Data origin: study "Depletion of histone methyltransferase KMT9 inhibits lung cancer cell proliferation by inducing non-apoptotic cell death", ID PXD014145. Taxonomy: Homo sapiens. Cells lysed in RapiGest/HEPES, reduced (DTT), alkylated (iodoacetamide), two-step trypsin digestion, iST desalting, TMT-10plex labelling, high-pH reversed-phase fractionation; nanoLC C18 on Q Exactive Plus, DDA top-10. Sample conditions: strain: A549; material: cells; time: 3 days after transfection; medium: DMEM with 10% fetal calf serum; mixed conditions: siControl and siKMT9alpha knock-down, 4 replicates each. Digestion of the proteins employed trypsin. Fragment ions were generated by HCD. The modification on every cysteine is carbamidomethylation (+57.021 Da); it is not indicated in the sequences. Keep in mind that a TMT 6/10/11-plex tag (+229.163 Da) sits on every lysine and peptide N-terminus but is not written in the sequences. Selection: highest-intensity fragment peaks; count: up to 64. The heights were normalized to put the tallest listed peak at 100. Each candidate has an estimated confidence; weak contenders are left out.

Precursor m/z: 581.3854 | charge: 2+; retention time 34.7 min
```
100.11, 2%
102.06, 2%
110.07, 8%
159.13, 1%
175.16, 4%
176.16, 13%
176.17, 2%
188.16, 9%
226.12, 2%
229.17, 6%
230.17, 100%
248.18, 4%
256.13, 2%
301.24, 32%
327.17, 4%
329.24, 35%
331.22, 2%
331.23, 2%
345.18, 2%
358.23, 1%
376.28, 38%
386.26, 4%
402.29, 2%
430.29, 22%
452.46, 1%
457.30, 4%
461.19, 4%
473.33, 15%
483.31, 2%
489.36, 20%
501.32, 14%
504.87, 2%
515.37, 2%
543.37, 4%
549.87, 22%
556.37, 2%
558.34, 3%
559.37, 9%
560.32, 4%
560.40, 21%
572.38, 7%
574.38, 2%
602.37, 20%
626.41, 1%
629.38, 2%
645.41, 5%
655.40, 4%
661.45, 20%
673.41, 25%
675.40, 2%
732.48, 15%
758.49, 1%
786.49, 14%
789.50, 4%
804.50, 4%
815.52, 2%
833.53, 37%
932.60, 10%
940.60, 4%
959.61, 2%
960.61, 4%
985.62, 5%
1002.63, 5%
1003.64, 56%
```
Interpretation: VTATALK
Match confidence: very high
Modifications: only the fixed ones | Calculated monoisotopic mass: 1160.7535 Da | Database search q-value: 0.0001 | Neutral mass: 1160.756 Da | Residues the ladder does not order: none
Peaks accounted for: y1 at 376.28; y2 at 489.36; y3 at 560.40; y4 at 661.45; y5 at 732.48; y6 at 833.53; b1 at 329.24; b2 at 430.29; b3 at 501.32; b4 at 602.37; b5 at 673.41; b6 at 786.49; y3-NH3 at 543.37; y5-NH3^2+ at 358.23; y6-H2O at 815.52; b3-H2O at 483.31; b5-H2O at 655.40; a1 at 301.24; a2 at 402.29; a3 at 473.33; a4 at 574.38; a5 at 645.41; a6 at 758.49; precursor-H2O^2+ at 572.38; internal TATA at 345.18; cleaved tag at 230.17